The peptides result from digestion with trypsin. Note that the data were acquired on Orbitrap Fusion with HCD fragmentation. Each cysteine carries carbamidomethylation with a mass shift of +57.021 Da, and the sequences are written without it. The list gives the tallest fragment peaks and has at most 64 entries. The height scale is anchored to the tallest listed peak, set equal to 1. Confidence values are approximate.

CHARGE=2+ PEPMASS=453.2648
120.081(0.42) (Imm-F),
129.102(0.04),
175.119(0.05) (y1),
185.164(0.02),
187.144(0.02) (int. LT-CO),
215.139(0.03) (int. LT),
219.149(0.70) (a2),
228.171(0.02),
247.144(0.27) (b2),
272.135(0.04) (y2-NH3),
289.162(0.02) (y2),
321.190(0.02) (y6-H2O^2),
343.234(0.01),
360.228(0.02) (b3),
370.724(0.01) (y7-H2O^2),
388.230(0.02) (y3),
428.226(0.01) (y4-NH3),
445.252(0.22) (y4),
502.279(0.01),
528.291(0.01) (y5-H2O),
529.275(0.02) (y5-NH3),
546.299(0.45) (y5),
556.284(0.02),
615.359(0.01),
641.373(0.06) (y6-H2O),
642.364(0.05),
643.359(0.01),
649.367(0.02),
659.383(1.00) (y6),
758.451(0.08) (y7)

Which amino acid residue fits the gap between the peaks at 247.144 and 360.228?
Gap: 113.084 | Match: leucine or isoleucine (L/I) | Residue mass: 113.084

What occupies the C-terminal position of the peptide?
Arginine, symbol R.

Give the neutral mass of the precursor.
(m/z − 1.00728) × 2 = 904.515 Da.

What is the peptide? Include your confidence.
#1 FVLTGVNR | confident, 99%

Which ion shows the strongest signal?
Assignment for m/z 659.383: y6, i.e. the last 6 residues (LTGVNR), charge 1+.

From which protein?
Glycosyltransferase RgtA/B/C/D-like domain-containing protein (FEAC_29130, A0A0D8FQC8), residues 660 to 667.

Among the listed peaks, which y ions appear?
y1, y2, y3, y4, y5, y6 and y7.

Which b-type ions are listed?
b2 and b3.